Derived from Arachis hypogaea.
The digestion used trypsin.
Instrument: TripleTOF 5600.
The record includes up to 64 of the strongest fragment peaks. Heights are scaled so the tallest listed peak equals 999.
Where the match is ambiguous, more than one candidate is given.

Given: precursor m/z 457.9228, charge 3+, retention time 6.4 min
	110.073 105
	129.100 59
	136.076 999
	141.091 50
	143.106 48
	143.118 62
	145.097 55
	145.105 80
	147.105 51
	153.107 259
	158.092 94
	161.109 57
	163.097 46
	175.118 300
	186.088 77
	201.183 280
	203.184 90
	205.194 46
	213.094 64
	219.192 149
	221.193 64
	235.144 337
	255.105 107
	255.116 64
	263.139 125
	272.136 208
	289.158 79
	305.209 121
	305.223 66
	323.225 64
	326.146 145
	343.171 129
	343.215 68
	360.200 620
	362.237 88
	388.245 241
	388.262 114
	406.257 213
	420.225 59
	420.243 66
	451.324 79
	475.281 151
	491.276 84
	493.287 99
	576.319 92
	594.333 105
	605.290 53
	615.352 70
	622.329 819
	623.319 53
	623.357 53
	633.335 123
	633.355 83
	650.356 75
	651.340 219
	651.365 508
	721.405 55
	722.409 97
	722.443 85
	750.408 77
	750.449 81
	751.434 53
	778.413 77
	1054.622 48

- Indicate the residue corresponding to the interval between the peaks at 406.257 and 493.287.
  The difference is 87.030, which corresponds to serine (S), residue mass 87.032.

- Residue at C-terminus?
  Arginine (R)

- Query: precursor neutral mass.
  First m/z − 1.00728, then × 3: 1370.747 Da.

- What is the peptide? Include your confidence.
  (itraq8)-TSTGVYVANR - very strong, 99%

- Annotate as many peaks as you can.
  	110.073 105 n/a
	129.100 59 n/a
	136.076 999 immonium Y
	141.091 50 n/a
	143.106 48 n/a
	143.118 62 n/a
	145.097 55 n/a
	145.105 80 n/a
	147.105 51 n/a
	153.107 259 n/a
	158.092 94 y1-NH3
	161.109 57 n/a
	163.097 46 n/a
	175.118 300 y1
	186.088 77 int. AN
	201.183 280 n/a
	203.184 90 n/a
	205.194 46 n/a
	213.094 64 n/a
	219.192 149 n/a
	221.193 64 n/a
	235.144 337 int. VY-CO
	255.105 107 n/a
	255.116 64 n/a
	263.139 125 int. VY
	272.136 208 y2-NH3
	289.158 79 y2
	305.209 121 tag ion
	305.223 66 n/a
	323.225 64 n/a
	326.146 145 n/a
	343.171 129 y3-NH3
	343.215 68 n/a
	360.200 620 y3
	362.237 88 n/a
	388.245 241 n/a
	388.262 114 n/a
	406.257 213 b1
	420.225 59 n/a
	420.243 66 n/a
	451.324 79 n/a
	475.281 151 b2-H2O
	491.276 84 n/a
	493.287 99 b2
	576.319 92 b3-H2O
	594.333 105 b3
	605.290 53 y5-NH3
	615.352 70 n/a
	622.329 819 y5
	623.319 53 n/a
	623.357 53 a4
	633.335 123 n/a
	633.355 83 b4-H2O
	650.356 75 n/a
	651.340 219 n/a
	651.365 508 b4
	721.405 55 y6
	722.409 97 n/a
	722.443 85 n/a
	750.408 77 n/a
	750.449 81 b5
	751.434 53 n/a
	778.413 77 y7
	1054.622 48 n/a